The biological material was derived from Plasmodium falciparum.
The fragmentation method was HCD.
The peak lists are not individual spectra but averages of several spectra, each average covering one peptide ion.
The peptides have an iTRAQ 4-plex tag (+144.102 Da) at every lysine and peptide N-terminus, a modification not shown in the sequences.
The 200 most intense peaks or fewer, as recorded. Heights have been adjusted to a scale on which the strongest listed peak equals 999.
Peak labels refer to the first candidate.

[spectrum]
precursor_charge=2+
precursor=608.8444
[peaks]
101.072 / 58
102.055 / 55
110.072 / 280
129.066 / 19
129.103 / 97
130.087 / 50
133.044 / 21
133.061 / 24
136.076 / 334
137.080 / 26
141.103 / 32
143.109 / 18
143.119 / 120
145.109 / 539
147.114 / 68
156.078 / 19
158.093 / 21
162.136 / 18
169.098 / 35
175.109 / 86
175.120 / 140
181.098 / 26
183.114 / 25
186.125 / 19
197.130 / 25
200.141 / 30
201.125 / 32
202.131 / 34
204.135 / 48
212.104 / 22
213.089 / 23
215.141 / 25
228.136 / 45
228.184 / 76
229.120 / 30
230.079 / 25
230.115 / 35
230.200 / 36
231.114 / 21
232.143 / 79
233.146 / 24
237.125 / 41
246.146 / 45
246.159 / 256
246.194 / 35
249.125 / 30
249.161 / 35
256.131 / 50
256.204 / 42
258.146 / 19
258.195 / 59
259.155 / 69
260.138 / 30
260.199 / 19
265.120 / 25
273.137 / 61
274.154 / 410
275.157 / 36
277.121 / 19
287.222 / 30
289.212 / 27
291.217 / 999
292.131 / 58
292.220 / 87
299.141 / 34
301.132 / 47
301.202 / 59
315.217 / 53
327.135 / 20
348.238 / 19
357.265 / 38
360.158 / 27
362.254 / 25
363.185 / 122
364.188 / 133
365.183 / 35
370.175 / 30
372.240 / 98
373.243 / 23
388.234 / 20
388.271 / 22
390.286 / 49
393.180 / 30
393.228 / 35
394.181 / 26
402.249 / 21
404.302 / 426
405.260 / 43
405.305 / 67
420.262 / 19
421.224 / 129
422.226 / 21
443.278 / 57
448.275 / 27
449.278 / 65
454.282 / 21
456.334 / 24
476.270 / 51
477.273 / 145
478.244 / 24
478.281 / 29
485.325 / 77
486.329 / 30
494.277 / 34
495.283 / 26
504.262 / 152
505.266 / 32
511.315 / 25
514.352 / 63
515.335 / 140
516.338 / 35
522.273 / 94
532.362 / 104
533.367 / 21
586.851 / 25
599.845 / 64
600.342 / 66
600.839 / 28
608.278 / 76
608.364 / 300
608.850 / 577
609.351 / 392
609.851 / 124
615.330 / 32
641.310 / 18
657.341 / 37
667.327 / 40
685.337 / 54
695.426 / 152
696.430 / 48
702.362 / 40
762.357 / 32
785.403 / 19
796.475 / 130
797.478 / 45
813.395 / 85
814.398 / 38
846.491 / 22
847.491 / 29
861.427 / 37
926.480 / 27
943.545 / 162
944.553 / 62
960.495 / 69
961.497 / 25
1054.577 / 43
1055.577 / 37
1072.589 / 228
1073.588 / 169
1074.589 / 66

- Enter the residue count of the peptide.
  7 residues long.

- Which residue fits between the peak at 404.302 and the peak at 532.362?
  Difference 128.060, in line with glutamine (Q) (residue mass 128.059).

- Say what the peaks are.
  y1	291.217
y2	404.302
y3	532.362
y4	695.426
y5	796.475
y6	943.545
b1	274.154
b2	421.224
b3	522.273
b4	685.337
b5	813.395
b6	926.480
y3-H2O	514.352
y3-NH3	515.335
b3-H2O	504.262
b4-H2O	667.327
a1	246.159
a2	393.228
a3	494.277
a4	657.341
a5	785.403
p-H2O++	599.845
p-NH3++	600.342
p++	608.850
int. FT-H2O	231.114
int. TY-CO	237.125
int. FT	249.125
int. TY	265.120
int. YQ	292.131
int. TYQ	393.180
imm Q	101.072
imm E	102.055
imm Y	136.076
tag ion	145.109
imm Y isotope	137.080
b1 isotope	275.157
y1 isotope	292.220
y2 isotope	405.305
b2 isotope	422.226
b3-H2O isotope	505.266
y3-NH3 isotope	516.338
y3 isotope	533.367
p-NH3++ isotope	600.839
p++ isotope	609.351
p++ 2nd isotope	609.851
y4 isotope	696.430
y5 isotope	797.478
b5 isotope	814.398
y6 isotope	944.553

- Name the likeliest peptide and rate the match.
  EFTYQLK, probability 0.99

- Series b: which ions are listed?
  b1, b2, b3, b4, b5 and b6.